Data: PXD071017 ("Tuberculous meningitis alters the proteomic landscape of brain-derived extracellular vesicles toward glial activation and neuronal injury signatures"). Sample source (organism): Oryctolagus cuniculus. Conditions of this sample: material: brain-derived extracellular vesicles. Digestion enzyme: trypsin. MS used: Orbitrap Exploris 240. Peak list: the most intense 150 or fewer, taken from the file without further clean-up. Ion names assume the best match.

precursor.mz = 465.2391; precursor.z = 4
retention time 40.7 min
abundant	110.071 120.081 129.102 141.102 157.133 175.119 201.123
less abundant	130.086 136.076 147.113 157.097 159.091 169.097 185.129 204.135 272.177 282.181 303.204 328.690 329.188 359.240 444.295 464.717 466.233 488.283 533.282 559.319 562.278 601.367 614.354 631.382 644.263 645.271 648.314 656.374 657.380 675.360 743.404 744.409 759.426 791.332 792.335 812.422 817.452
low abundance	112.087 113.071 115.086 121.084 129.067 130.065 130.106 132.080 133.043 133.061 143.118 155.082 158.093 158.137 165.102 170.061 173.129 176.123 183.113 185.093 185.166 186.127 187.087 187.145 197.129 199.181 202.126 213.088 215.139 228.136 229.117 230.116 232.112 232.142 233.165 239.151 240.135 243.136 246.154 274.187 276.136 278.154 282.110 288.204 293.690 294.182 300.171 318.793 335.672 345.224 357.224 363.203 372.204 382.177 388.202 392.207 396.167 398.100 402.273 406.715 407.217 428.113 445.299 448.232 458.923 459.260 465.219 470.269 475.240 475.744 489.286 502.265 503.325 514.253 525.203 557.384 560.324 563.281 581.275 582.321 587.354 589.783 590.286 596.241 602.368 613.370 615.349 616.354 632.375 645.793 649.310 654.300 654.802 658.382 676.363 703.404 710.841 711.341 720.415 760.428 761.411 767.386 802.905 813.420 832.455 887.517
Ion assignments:
129.10: a2
175.12: y1
110.07: imm. H
675.36: y5
812.42: y6
157.10: b2
282.18: internal PAL
562.28: y4
475.24: y7++
813.42: y6 M+1
654.30: y10++
589.78: y9++
710.84: y11++
711.34: y11++ M+1
448.23: y3
133.04: imm. C(cam)
158.09: y1-NH3
112.09: imm. R-NH3
563.28: y4 M+1
654.80: y10++ M+1
767.39: y12++
676.36: y5 M+1
645.79: y10-NH3++
475.74: y7++ M+1
802.91: y13++
406.72: y6++
288.20: y2
130.11: a2 M+1
590.29: y9++ M+1
407.22: y6++ M+1
176.12: y1 M+1
Best candidate: GVPALIENDHHLNC[Carbamidomethyl]IR
Probability: 99%
Modifications: carbamidomethylation on C14
Molecular formula: C79H128N26O24S
Cleavages seen: 13 of 15
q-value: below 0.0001
Protein match: Glycogen debranching enzyme (AGL, P35574)
Residues: 293-308
Taxon: Oryctolagus cuniculus
Neutral mass: 1856.927 Da
Residues the ladder does not order: G1-V2, N8-D9
Likely also present: ERNEDFIEIAR/3 at m/z 464.57, with y2 246.15, y3 359.24, y4 488.28, y5 601.37, b5 644.26, b6 791.33